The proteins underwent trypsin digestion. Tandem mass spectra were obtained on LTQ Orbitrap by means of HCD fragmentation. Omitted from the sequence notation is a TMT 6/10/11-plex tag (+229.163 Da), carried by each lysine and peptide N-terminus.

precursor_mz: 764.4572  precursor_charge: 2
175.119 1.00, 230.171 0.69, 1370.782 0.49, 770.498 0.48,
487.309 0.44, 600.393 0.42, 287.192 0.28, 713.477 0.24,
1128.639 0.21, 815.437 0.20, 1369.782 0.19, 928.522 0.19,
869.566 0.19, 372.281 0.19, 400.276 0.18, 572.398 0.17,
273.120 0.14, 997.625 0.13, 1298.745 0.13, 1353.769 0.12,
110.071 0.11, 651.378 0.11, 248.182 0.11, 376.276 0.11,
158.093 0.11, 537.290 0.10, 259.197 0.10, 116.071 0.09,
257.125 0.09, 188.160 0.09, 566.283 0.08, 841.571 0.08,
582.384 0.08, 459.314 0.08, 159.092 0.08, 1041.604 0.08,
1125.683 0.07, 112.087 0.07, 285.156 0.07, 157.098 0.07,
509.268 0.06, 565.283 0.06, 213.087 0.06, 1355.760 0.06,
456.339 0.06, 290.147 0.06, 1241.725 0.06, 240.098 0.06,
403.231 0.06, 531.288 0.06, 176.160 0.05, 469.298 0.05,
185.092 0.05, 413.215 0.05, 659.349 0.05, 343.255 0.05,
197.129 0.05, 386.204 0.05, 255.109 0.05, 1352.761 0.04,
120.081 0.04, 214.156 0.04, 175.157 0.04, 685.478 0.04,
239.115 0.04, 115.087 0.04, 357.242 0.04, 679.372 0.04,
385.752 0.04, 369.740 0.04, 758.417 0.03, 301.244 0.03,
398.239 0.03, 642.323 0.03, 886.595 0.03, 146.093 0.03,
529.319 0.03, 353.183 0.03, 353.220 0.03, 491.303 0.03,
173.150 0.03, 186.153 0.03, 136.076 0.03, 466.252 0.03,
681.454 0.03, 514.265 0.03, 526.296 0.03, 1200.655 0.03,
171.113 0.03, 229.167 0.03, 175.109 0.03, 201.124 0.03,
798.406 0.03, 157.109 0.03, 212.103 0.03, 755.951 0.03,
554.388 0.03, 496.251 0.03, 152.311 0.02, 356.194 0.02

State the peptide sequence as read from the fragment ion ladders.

Precursor: m/z 764.4572; charge: 2+; neutral mass: 1526.900 Da.

The y ions, taken from the C-terminus, build up from water plus a proton (19.018):
y1 175.119: +156.101 = R
y2 290.147: +115.028 = D
y3 403.231: +113.084 = L/I
y4 531.288: +128.057 = Q
y5 659.349: +128.061 = Q
y6 758.417: +99.068 = V
y7 815.437: +57.020 = G
y8 928.522: +113.085 = L/I
y9 1041.604: +113.082 = L/I
y10 1128.639: +87.035 = S
y11 1241.725: +113.086 = L/I
Subtracting the last y ion from MH+: 286.18 = G with the terminal +229.16

b series (read from the N-terminus; start 1.007, a proton):
b1 287.192: +286.185 = G with the terminal +229.16
b2 400.276: +113.084 = L/I
b3 487.309: +87.033 = S
b4 600.393: +113.084 = L/I
b5 713.477: +113.084 = L/I
b6 770.498: +57.021 = G
b7 869.566: +99.068 = V
b8 997.625: +128.059 = Q
b9 1125.683: +128.058 = Q
From the last b ion to the whole peptide (MH+, less water): 384.21 = an open gap

The peptide in the match is GLSIIGVQQIDR, at 1526.898 Da by calculation. The ladders do not distinguish L from I.

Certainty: 0.99
Fragment annotation:
ion	m/z
y1	175.12
y2	290.15
y3	403.23
y4	531.29
y5	659.35
y6	758.42
y7	815.44
y8	928.52
y9	1041.60
y10	1128.64
y11	1241.73
b1	287.19
b2	400.28
b3	487.31
b4	600.39
b5	713.48
b6	770.50
b7	869.57
b8	997.63
b9	1125.68
y1-H2O	157.11
y1-NH3	158.09
y2-NH3	273.12
y3-NH3	386.20
y4-NH3	514.27
y5-NH3	642.32
y7-NH3	798.41
b3-H2O	469.30
b4-H2O	582.38
a1	259.20
a2	372.28
a3	459.31
a4	572.40
a5	685.48
a7	841.57
precursor-NH3²⁺	755.95
GV internal	157.10
IG internal	171.11
LS internal	201.12
QQ internal	257.13
GVQ internal	285.16
VQQ internal	356.19
IGVQ internal	398.24
GVQQ internal	413.22
immonium R-NH3	112.09
tag ion	230.17